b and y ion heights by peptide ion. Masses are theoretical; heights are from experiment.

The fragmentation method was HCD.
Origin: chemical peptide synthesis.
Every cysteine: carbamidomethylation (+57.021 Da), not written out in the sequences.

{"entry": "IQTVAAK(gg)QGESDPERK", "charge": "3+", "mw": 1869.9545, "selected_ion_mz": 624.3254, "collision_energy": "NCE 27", "Mz": [1045.491, 917.432, 879.442, 815.413, 764.889, 731.368, 715.355, 679.837, 644.318, 529.309, 523.249, 343.198, 303.214, 265.158, 242.150], "I": [400, 500, 1100, 10000, 1700, 400, 2200, 800, 500, 1300, 100, 500, 200, 200, 2100], "annotation": ["y9", "y8", "y15²⁺", "y14²⁺", "y13²⁺", "y6", "y12²⁺", "y11²⁺", "y10²⁺", "y4", "y9²⁺", "b3", "y2", "y4²⁺", "b2"]}

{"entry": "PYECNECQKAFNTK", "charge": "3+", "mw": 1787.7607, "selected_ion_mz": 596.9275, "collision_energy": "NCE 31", "Mz": [1399.609, 1239.579, 1125.536, 1081.371, 996.493, 953.313, 846.361, 836.462, 821.835, 793.282, 771.311, 764.830, 714.290, 708.404, 700.308, 664.240, 640.755, 620.293, 605.237, 580.309, 563.271, 550.197, 509.272, 498.750, 418.735, 390.166, 362.203, 354.706, 261.123, 248.160, 147.113], "I": [333, 667, 555, 333, 1333, 222, 10000, 1000, 222, 1222, 444, 9556, 333, 2556, 5776, 778, 667, 1333, 111, 4556, 667, 778, 2333, 1222, 111, 1777, 2111, 333, 3889, 2444, 1888], "annotation": ["y11", "y10", "y9", "b8", "y8", "b7", "y13²⁺", "y7", "b13²⁺", "b6", "b12²⁺", "y12²⁺", "b11²⁺", "y6", "y11²⁺", "b5", "b10²⁺", "y10²⁺", "b9²⁺", "y5", "y9²⁺", "b4", "y4", "y8²⁺", "y7²⁺", "b3", "y3", "y6²⁺", "b2", "y2", "y1"]}

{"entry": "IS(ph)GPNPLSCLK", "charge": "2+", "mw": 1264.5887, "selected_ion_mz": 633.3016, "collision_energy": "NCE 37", "Mz": [985.514, 928.492, 831.439, 717.396, 620.344, 507.260, 464.750, 420.228, 359.202, 281.090, 260.197, 147.113], "I": [400, 1000, 1400, 10000, 1000, 3401, 500, 1500, 300, 200, 700, 1600], "annotation": ["y9", "y8", "y7", "y6", "y5", "y4", "y8²⁺", "y3", "y6²⁺", "b2", "y2", "y1"]}

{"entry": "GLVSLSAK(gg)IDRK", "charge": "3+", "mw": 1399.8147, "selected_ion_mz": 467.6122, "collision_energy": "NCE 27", "Mz": [931.532, 844.500, 773.463, 615.862, 566.328, 557.329, 531.325, 522.812, 466.270, 422.754, 418.241, 387.235, 357.213, 303.214, 270.181, 171.113, 147.113], "I": [600, 300, 300, 8701, 10000, 400, 400, 2300, 2100, 400, 300, 200, 100, 800, 400, 1801, 100], "annotation": ["y7", "y6", "y5", "y10²⁺", "y9²⁺", "b6", "y4", "y8²⁺", "y7²⁺", "y6²⁺", "y3", "y5²⁺", "b4", "y2", "b3", "b2", "y1"]}

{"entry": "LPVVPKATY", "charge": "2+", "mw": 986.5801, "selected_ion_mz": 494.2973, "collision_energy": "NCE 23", "Mz": [874.503, 777.451, 705.466, 678.382, 579.314, 437.755, 409.281, 403.760, 310.213, 283.129, 211.144, 182.081], "I": [800, 2300, 100, 1500, 3101, 10000, 1000, 200, 800, 300, 1300, 800], "annotation": ["y8", "y7", "b7", "y6", "y5", "y8²⁺", "b4", "b8²⁺", "b3", "y2", "b2", "y1"]}

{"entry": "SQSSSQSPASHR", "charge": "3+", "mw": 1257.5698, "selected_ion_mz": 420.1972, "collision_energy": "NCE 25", "Mz": [869.422, 782.390, 654.332, 567.300, 522.247, 478.731, 477.194, 470.247, 435.215, 399.210, 391.699, 390.162, 327.670, 312.178, 303.130, 284.154, 216.098, 175.119], "I": [300, 400, 3701, 8301, 10000, 1801, 800, 1300, 1600, 1300, 300, 400, 300, 300, 900, 3601, 5000, 900], "annotation": ["y8", "y7", "y6", "y5", "y10²⁺", "y9²⁺", "b5", "y4", "y8²⁺", "y3", "y7²⁺", "b4", "y6²⁺", "y2", "b3", "y5²⁺", "b2", "y1"]}

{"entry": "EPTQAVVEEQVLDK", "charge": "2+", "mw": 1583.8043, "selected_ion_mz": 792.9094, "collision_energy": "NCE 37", "Mz": [1358.716, 1257.668, 1129.610, 1058.573, 983.468, 959.504, 860.436, 731.393, 725.383, 626.314, 602.351, 527.246, 474.292, 375.224, 328.150, 262.140, 227.103, 147.113], "I": [600, 400, 4800, 6802, 400, 9600, 7002, 3999, 1400, 800, 3000, 600, 7002, 10000, 600, 10000, 1600, 6201], "annotation": ["y12", "y11", "y10", "y9", "b9", "y8", "y7", "y6", "b7", "b6", "y5", "b5", "y4", "y3", "b3", "y2", "b2", "y1"]}

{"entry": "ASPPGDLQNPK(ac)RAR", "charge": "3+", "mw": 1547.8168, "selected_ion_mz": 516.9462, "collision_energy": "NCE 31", "Mz": [739.397, 695.881, 647.355, 598.828, 570.318, 512.804, 175.119, 159.076], "I": [103, 3402, 10000, 1443, 206, 1134, 103, 309], "annotation": ["y13²⁺", "y12²⁺", "y11²⁺", "y10²⁺", "y9²⁺", "y8²⁺", "y1", "b2"]}

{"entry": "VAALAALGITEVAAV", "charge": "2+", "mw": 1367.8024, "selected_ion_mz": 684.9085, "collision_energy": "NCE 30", "Mz": [1109.656, 1010.588, 881.545, 780.498, 667.414, 610.392, 497.308, 426.271, 359.229, 355.234, 260.160, 242.150, 189.123, 171.113, 118.086], "I": [800, 3701, 1200, 5098, 4900, 4800, 8101, 5200, 800, 3301, 1899, 8501, 10000, 5000, 3701], "annotation": ["b12", "b11", "b10", "b9", "b8", "b7", "b6", "b5", "y4", "b4", "y3", "b3", "y2", "b2", "y1"]}

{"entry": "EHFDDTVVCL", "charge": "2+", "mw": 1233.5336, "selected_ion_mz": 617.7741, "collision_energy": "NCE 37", "Mz": [943.416, 844.347, 745.279, 644.231, 529.204, 414.177, 391.201, 292.133, 267.109, 132.102], "I": [700, 2700, 4600, 2200, 1100, 3201, 400, 10000, 6201, 1600], "annotation": ["b8", "b7", "b6", "b5", "b4", "b3", "y3", "y2", "b2", "y1"]}

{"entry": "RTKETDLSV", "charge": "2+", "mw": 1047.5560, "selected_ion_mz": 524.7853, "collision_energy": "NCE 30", "Mz": [931.484, 844.452, 731.368, 616.341, 515.294, 466.246, 422.730, 386.251, 366.188, 318.202, 308.674, 258.156, 205.118, 118.086], "I": [1801, 7598, 7202, 1400, 1300, 7100, 7998, 700, 4700, 1000, 600, 600, 10000, 1801], "annotation": ["b8", "b7", "b6", "b5", "b4", "b8²⁺", "b7²⁺", "b3", "b6²⁺", "y3", "b5²⁺", "b2", "y2", "y1"]}

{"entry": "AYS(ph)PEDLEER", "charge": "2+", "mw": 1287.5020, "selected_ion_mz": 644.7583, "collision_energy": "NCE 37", "Mz": [887.411, 790.358, 661.315, 546.288, 444.209, 433.204, 402.106, 304.162, 235.108, 175.119], "I": [10000, 6099, 10000, 6401, 3601, 2200, 1000, 4700, 2100, 4500], "annotation": ["y7", "y6", "y5", "y4", "y7²⁺", "y3", "b3", "y2", "b2", "y1"]}